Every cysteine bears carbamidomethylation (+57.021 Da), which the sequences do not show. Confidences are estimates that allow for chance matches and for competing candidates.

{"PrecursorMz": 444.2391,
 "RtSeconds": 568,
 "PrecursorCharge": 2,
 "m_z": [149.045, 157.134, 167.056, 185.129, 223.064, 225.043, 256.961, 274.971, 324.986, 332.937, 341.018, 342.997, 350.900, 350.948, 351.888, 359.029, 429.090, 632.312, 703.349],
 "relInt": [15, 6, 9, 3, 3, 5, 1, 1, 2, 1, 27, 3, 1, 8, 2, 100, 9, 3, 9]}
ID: AIASQNQR (confidence 90%)
Molecular formula: C35H62N14O13; Mass error: +1.8 ppm; Intensity explained: 10%; Cleavages seen: 2 of 7
What each peak is:
  703.35 y6
  157.13 a2
  632.31 y5
  185.13 b2

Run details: The sample was digested using trypsin. Acquisition: HCD on LTQ Orbitrap Elite.